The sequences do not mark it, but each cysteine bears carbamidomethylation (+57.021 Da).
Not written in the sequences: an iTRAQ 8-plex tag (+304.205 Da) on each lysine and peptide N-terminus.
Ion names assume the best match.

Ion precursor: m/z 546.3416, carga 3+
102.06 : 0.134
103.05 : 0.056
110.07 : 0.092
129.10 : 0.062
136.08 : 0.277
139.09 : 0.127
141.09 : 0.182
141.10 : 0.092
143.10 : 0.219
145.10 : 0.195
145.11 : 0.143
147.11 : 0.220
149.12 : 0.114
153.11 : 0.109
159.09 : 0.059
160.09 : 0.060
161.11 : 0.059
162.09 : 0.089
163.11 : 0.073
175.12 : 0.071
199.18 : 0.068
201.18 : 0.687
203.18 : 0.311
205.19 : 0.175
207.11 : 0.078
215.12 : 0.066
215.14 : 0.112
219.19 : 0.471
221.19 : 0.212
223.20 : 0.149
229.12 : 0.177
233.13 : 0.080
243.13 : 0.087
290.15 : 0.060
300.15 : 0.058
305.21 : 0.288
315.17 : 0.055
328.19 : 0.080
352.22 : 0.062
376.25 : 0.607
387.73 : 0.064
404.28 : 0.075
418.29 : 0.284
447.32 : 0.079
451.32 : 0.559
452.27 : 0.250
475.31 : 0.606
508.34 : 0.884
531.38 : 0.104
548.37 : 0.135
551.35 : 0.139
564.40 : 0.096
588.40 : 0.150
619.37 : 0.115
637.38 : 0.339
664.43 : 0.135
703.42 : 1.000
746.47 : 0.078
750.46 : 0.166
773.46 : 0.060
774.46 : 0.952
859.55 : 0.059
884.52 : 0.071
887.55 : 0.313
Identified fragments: 451.32 is y1 +K, 508.34 is y2 +G, 637.38 is y3 +E, 750.46 is y4 +L, 376.25 is b1 +A, 475.31 is b2 +V, 588.40 is b3 +L, 703.42 is b4 +D, 774.46 is b5 +A, 887.55 is b6 +L, 619.37 is y3-H2O, 447.32 is a2, 746.47 is a5, 859.55 is a6, 215.14 is int. LE-CO, 229.12 is int. LD, 243.13 is int. LE, 300.15 is int. LDA, 328.19 is int. VLD, 102.06 is immonium E, 305.21 is intact tag
Plausible peptides:
#1 AVLDALLEGK [0.99]
Precursor error: +0.5 ppm; Matched intensity: 53%; Cleavages seen: 9 of 9; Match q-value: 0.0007

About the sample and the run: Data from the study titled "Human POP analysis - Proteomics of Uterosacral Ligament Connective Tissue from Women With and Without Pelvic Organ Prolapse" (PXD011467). The sample material stems from Homo sapiens. The peptides result from digestion with trypsin. Instrument used: Q Exactive.